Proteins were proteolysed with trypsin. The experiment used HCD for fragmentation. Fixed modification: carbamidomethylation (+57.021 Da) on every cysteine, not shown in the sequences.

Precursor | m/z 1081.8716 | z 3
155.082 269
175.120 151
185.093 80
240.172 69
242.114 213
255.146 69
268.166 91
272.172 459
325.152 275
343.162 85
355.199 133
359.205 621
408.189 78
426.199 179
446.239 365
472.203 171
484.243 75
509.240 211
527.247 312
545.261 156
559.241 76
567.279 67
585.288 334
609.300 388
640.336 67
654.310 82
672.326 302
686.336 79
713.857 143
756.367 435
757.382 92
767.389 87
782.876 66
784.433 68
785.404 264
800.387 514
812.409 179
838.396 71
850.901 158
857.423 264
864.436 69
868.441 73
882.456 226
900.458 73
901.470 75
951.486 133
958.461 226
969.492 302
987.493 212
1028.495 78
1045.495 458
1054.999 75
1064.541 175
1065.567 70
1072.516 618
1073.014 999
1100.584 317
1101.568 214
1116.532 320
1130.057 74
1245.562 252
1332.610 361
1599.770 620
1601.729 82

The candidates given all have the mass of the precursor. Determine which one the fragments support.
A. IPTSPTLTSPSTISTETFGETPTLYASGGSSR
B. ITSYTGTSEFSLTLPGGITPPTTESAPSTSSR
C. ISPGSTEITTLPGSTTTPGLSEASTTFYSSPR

Final answer: C, ISPGSTEITTLPGSTTTPGLSEASTTFYSSPR. b and y ions matched in the spectrum: 1 for A, 1 for B and 19 for C.

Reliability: 99%
Marked peaks: 1073.014 is y_21^2+ M+1, 359.205 is y_3, 1599.770 is y_15, 1072.516 is y_21^2+, 800.387 is y_15^2+, 272.172 is y_2, 1045.495 is y_9, 756.367 is y_6, 609.300 is y_5, 446.239 is y_4, 1332.610 is y_12, 585.288 is internal PGSTEI, 1116.532 is y_10, 1100.584 is b_11, 969.492 is b_10-H2O, 672.326 is b_7, 155.082 is internal PG, 785.404 is b_8, 857.423 is y_7, 958.461 is y_8, 242.114 is internal SPG, 987.493 is b_10, 472.203 is internal PGSTE, 545.261 is internal PGSTTT, 175.120 is y_1, 355.199 is b_4, 268.166 is internal LPG, 767.389 is b_8-H2O, 343.162 is internal PGST, 654.310 is b_7-H2O, 185.093 is internal SP, 484.243 is internal PGLSE, 868.441 is b_9-H2O, 255.146 is y_2-NH3